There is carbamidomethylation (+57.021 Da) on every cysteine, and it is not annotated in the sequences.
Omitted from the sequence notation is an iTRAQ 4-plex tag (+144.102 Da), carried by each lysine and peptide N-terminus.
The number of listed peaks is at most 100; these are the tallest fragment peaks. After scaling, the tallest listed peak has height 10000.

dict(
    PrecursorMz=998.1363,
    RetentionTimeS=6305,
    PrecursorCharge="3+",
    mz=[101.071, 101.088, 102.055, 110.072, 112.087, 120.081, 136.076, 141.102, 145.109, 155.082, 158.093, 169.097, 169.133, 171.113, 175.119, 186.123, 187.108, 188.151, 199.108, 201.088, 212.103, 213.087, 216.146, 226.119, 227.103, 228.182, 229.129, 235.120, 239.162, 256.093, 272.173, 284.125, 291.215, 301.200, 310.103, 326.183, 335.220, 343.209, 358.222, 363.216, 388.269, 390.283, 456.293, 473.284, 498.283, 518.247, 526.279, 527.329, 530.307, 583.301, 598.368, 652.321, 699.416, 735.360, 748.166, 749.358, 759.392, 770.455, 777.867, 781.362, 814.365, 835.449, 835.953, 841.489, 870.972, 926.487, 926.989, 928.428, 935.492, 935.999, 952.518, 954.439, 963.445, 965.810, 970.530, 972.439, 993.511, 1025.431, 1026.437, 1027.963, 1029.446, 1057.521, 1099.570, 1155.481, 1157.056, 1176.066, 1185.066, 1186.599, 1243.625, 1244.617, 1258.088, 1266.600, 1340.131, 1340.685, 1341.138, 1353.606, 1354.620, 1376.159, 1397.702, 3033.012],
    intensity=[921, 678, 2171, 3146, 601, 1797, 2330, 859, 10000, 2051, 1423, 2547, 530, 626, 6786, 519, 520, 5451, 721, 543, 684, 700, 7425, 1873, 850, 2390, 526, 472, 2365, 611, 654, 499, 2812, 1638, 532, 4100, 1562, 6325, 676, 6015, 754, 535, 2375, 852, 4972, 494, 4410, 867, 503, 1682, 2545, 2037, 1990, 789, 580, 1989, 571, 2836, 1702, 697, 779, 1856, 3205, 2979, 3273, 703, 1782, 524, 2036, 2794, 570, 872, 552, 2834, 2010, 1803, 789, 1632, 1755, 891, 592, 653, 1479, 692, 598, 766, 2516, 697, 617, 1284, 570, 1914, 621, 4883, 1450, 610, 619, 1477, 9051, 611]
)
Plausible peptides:
  AFYGS[Phospho]EEDEAKGPGSEEAATAALPAR, near certain, 99%
Modifications: phosphorylation on S5; Formula: C120[13C]6H195N32[15N]2O48P; Monoisotopic mass: 2991.3743 Da; Mass error: +4.3 ppm; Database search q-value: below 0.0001; Organism: Mus musculus
Marked peaks: 102.055 (imm. E); 112.087 (imm. R-NH3); 120.081 (imm. F); 136.076 (imm. Y); 141.102 (int. PA-CO); 145.109 (intact tag); 155.082 (int. GP); 158.093 (y1-NH3); 169.097 (int. PA); 175.119 (y1); 188.151 (a1); 201.088 (int. EA); 212.103 (int. GPG); 216.146 (b1); 229.129 (y2-NH3); 326.183 (y3-NH3); 335.220 (a2); 343.209 (y3); 363.216 (b2); 456.293 (y4); 473.284 (int. EAK); 498.283 (a3); 526.279 (b3); 527.329 (y5); 530.307 (int. EAKG); 583.301 (b4); 598.368 (y6); 652.321 (b5-H3PO4); 699.416 (y7); 749.358 (b11-H3PO4++); 770.455 (y8); 777.867 (b12-H3PO4++); 781.362 (b6-H3PO4); 835.449 (y16++); 835.953 (y16++ M+1); 841.489 (y9); 870.972 (y17++); 926.487 (y18-H2O++); 926.989 (y18-NH3++); 935.492 (y18++); 935.999 (y18++ M+1); 952.518 (y10-H2O); 970.530 (y10); 1025.431 (b8-H3PO4); 1026.437 (b8-H3PO4 M+1); 1057.521 (y20++); 1099.570 (y11); 1185.066 (y23-H3PO4++); 1186.599 (y12); 1243.625 (y13); 1266.600 (y24-H3PO4++); 1340.131 (y25-H3PO4++); 1340.685 (y14); 1397.702 (y15)

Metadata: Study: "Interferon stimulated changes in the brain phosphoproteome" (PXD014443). The sample is from Mus musculus. Recorded for this sample: material: primary astrocytes; extract: singly phosphorylated peptides; fraction: 2. Proteolysis: trypsin. MS used: Q Exactive.